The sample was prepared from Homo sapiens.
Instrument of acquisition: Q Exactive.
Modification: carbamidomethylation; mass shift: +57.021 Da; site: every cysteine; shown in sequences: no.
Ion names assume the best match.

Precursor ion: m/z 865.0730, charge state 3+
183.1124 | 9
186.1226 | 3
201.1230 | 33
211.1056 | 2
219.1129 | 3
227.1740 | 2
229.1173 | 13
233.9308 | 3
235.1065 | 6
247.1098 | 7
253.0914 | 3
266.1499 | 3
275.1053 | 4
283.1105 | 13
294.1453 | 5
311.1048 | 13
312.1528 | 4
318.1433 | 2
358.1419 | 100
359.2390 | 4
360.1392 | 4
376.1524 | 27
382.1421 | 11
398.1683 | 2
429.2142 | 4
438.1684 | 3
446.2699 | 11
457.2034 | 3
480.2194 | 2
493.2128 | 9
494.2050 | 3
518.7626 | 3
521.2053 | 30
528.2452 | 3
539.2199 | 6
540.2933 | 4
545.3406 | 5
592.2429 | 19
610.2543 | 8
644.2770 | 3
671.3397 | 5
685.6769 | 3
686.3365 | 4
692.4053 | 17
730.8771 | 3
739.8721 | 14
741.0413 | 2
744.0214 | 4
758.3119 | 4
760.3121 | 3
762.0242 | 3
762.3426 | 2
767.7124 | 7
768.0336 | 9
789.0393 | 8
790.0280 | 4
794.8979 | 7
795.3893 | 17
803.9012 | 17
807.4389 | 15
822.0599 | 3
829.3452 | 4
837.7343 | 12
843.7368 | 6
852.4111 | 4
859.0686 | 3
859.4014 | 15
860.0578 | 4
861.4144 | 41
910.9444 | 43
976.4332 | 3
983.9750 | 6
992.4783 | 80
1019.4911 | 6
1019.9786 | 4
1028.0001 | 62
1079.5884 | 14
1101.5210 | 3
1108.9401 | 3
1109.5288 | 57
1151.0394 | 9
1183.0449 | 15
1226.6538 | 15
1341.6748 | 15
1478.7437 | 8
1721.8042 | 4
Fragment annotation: int(GK) (186.1226) | a_2 (201.1230) | b_2-H2O (211.1056) | int(VM[Oxidation]-CO) (219.1129) | b_2 (229.1173) | int(YA) (235.1065) | int(VM[Oxidation]) (247.1098) | int(HD) (253.0914) | int(M[Oxidation]Y-CO) (283.1105) | int(M[Oxidation]Y) (311.1048) | b_3-CH4SO (312.1528) | b_3-H2O (358.1419) | y_3 (359.2390) | b_3 (376.1524) | int(M[Oxidation]YA) (382.1421) | int(YAY) (398.1683) | y_4 (446.2699) | int(VDQH) (480.2194) | b_4-H2O (521.2053) | b_4 (539.2199) | y_10++ (540.2933) | y_5 (545.3406) | b_5-H2O (592.2429) | b_5 (610.2543) | y_12++ (671.3397) | y_6 (692.4053) | y_13++ (739.8721) | y_20+++ (789.0393) | y_14-H2O++ (794.8979) | y_14-NH3++ (795.3893) | y_14++ (803.9012) | y_7 (807.4389) | y_21+++ (822.0599) | p-CH4SO+++ (843.7368) | y_15-H2O++ (852.4111) | p-H2O+++ (859.0686) | p-NH3+++ (859.4014) | y_15++ (861.4144) | y_16++ (910.9444) | y_17-NH3++ (983.9750) | y_17++ (992.4783) | y_18-NH3++ (1019.4911) | y_18-NH3++ isotope (1019.9786) | y_18++ (1028.0001) | y_10 (1079.5884) | y_19++ (1109.5288) | y_20-CH4SO++ (1151.0394) | y_20++ (1183.0449) | y_11 (1226.6538) | y_12 (1341.6748) | y_13 (1478.7437) | y_15 (1721.8042)
Best candidate: EVM[Oxidation]YAYVDQHDFSGKDFVSALR (prob. 99%)
Error: +0.6 ppm
Matched intensity: 86%
Cleavages seen: 17 of 21
Protein: Brefeldin A-inhibited guanine nucleotide-exchange protein 1 (ARFGEF1, Q9Y6D6)
Protein's organism: Homo sapiens
Order taken from the database: S13-K15, A20-R22